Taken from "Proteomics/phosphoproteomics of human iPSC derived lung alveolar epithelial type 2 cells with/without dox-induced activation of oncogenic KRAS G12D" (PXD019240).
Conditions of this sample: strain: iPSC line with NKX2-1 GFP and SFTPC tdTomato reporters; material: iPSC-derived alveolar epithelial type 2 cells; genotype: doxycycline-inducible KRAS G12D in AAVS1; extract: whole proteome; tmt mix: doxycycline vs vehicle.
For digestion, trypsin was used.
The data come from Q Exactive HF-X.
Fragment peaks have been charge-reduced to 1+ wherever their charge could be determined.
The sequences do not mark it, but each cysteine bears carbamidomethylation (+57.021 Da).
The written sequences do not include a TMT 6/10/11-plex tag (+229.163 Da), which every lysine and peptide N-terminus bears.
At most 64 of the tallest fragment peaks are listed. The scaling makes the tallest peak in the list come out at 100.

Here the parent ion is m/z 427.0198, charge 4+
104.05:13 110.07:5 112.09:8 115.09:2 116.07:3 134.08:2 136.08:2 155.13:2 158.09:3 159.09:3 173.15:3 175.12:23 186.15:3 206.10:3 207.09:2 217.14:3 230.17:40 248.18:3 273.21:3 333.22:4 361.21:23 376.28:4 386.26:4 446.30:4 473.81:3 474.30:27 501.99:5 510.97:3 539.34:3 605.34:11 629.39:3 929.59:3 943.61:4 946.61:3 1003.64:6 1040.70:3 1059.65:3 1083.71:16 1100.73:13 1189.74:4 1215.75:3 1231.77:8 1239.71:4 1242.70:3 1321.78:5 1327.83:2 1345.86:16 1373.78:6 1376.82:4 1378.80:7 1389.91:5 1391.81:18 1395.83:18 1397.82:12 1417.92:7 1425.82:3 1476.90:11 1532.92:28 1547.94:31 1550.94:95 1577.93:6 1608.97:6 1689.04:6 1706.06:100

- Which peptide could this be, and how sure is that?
  * MLMPKKNR: 99%

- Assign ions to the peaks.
  104.05 imm M
112.09 imm R-NH3
158.09 y1-NH3
175.12 y1
230.17 intact tag
333.22 a1
361.21 b1
446.30 a2
474.30 b2
605.34 b3
629.39 y3-NH3
1059.65 b5
1083.71 y5-NH3
1100.73 y5
1231.77 y6
1327.83 y7-NH3

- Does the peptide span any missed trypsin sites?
  2, C-terminal to K5 and K6.

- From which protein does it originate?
  Putative ribosomal protein eS10-like (RPS10P5, Q9NQ39), residues 1 to 8; the same sequence is also encoded elsewhere (other genes: 1).

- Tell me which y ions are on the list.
  y1, y5 and y6.

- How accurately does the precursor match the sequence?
  Compared with the calculated m/z (427.0201), the error amounts to -0.6 ppm.